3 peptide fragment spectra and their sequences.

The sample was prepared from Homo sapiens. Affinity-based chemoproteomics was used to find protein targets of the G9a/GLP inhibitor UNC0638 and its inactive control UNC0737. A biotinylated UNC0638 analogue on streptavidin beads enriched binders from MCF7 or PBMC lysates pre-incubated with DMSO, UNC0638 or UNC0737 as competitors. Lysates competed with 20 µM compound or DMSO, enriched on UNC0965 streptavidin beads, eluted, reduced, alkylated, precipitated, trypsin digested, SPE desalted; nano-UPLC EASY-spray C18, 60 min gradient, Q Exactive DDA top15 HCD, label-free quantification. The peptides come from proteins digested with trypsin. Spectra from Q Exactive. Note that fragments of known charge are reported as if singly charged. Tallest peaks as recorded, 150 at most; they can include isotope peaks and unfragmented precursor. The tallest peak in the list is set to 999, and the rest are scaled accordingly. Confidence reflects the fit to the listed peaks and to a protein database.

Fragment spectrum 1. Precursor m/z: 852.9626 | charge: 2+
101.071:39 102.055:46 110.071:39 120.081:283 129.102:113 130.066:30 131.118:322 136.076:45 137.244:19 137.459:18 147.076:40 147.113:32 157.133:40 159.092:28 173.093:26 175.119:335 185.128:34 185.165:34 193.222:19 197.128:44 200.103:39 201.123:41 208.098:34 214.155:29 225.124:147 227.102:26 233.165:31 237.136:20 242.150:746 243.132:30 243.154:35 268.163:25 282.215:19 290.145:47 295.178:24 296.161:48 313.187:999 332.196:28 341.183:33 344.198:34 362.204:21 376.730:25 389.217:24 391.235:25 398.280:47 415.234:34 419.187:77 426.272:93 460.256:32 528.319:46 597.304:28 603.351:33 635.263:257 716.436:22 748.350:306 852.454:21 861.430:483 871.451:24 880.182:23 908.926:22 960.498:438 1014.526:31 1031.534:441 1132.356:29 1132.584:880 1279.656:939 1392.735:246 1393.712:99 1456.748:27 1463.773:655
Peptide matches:
1. LQALFTAVLLSEEDR, secure
Formula: C76H125N19O25; Source protein: DNA-directed RNA polymerase, mitochondrial (POLRMT, O00411); Protein positions: 330-344; Organism: Homo sapiens
Peak assignments:
imm. Q: 101.071
imm. E: 102.055
imm. F: 120.081
AL-CO internal: 157.133
TA internal: 173.093
y1: 175.119
AL internal: 185.128
QA internal: 200.103
LS internal: 201.123
a2: 214.155
b2-NH3: 225.124
b2: 242.150
b2 13C: 243.154
y2: 290.145
b3-H2O: 295.178
b3-NH3: 296.161
b3: 313.187
ALF internal: 332.196
y3: 419.187
b4: 426.272
QALF internal: 460.256
y5: 635.263
y6: 748.350
y7: 861.430
y8: 960.498
y9: 1031.534
y10: 1132.584
y11: 1279.656
y12: 1392.735
y13: 1463.773

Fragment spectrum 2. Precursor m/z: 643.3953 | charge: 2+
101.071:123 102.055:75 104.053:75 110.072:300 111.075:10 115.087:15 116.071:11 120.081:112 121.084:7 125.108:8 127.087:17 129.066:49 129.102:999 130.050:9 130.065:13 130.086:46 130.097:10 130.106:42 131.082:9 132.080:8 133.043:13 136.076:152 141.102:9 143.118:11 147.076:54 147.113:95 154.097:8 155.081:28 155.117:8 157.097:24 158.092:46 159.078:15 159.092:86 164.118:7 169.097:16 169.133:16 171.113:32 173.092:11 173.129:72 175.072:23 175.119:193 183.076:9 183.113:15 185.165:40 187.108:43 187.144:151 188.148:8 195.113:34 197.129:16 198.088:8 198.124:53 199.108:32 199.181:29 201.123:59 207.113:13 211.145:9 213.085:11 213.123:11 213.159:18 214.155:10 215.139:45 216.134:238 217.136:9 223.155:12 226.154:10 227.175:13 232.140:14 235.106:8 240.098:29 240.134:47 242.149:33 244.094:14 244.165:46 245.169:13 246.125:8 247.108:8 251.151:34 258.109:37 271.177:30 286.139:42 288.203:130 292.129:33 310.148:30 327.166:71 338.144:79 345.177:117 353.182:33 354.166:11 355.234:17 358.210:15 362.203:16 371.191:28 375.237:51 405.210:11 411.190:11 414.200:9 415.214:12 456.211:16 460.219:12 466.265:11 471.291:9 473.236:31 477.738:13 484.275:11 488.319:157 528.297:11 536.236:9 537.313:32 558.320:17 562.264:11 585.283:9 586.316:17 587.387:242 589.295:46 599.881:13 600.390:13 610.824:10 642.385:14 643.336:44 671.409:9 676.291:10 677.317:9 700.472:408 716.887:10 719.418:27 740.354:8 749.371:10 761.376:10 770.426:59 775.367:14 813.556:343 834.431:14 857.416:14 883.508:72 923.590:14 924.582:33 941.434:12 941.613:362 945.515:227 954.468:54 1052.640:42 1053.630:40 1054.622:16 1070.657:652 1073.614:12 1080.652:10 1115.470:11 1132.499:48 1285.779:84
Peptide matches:
1. SKEQLLVLSLR, secure
Formula: C57H104N16O17; Source protein: Inositol polyphosphate 4-phosphatase type II (INPP4B, O15327); Protein positions: 158-168; Organism: Homo sapiens
Peak assignments:
imm. Q: 101.071
imm. E: 102.055
y1-NH3: 158.092
LS-CO internal: 173.129
y1: 175.119
LS-H2O internal: 183.113
LV-CO internal: 185.165
b2-H2O: 198.124
b2-NH3: 199.108
LL-CO internal: 199.181
LS internal: 201.123
LV internal: 213.159
QL-CO internal: 214.155
b2: 216.134
b2 13C: 217.136
LL internal: 227.175
EQ-H2O internal: 240.098
QL internal: 242.149
EQ internal: 258.109
y2-NH3: 271.177
y2: 288.203
b3-H2O: 327.166
b3: 345.177
EQL-H2O internal: 353.182
QLL internal: 355.234
y3-NH3: 358.210
EQL internal: 371.191
y3: 375.237
b4-NH3: 456.211
y4-NH3: 471.291
b4: 473.236
EQLL internal: 484.275
y4: 488.319
b5: 586.316
y5: 587.387
y10++: 599.881
y6: 700.472
y7: 813.556
y8-NH3: 924.582
y8: 941.613
y9-H2O: 1052.640
y9-NH3: 1053.630
y9: 1070.657
precursor: 1285.779

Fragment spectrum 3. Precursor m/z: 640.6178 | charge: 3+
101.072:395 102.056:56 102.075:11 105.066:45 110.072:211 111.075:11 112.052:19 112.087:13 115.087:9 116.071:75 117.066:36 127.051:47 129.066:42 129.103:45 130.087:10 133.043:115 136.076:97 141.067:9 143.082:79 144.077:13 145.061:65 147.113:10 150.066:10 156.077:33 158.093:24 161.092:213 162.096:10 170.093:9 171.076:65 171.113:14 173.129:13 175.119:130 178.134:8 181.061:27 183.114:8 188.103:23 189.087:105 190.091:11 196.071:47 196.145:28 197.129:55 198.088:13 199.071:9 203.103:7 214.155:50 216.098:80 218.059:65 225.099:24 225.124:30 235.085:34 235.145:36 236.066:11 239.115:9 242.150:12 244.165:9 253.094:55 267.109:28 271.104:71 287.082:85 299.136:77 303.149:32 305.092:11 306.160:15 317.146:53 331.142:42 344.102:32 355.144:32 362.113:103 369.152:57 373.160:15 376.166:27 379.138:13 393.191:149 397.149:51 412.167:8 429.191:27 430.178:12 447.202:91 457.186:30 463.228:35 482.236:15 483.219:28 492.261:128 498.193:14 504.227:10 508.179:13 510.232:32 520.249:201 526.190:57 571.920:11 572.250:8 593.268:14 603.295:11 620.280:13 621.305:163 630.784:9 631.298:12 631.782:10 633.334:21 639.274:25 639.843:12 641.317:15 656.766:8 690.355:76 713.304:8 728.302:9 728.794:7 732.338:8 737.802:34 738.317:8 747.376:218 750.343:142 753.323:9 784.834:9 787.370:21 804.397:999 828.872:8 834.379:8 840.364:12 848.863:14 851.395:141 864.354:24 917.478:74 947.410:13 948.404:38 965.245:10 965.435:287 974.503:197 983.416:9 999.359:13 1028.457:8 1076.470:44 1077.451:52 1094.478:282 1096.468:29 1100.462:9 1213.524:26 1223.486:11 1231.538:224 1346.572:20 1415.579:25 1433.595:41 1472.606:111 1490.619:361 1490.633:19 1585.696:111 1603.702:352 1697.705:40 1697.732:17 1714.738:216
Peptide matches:
1. TSQLGSDHENTEEVSMR, secure
Formula: C75H122N24O33S; Source protein: 12S rRNA N(4)-cytidine methyltransferase METTL15 (METTL15, A6NJ78); Protein positions: 353-369; Organism: Homo sapiens
Peak assignments:
imm. Q: 101.072
imm. E: 102.056
imm. Q 13C: 102.075
imm. H: 110.072
imm. H 13C: 111.075
imm. R-NH3: 112.087
GS-CO internal: 117.066
GS-H2O internal: 127.051
GS internal: 145.061
y1-NH3: 158.093
a2: 161.092
a2 13C: 162.096
b2-H2O: 171.076
LG internal: 171.113
y1: 175.119
SQ-CO internal: 188.103
b2: 189.087
b2 13C: 190.091
SQ-H2O internal: 198.088
QL-CO internal: 214.155
SQ internal: 216.098
DH-CO internal: 225.099
HE-CO internal: 239.115
QL internal: 242.150
DH internal: 253.094
HE internal: 267.109
b3-H2O: 299.136
y2: 306.160
b3: 317.146
y3-NH3: 376.166
y3: 393.191
GSDH internal: 397.149
y8++: 483.219
y4: 492.261
y5-H2O: 603.295
y5: 621.305
y6-H2O: 732.338
y6: 750.343
y7: 851.395
b16-H2O++: 864.354
y8-NH3: 948.404
y8: 965.435
y9-H2O: 1076.470
y9-NH3: 1077.451
y9: 1094.478
y10-H2O: 1213.524
y10: 1231.538
y11: 1346.572
y12-H2O: 1415.579
y12: 1433.595
y13-H2O: 1472.606
y13: 1490.619
y14-H2O: 1585.696
y14: 1603.702
y15-NH3: 1714.738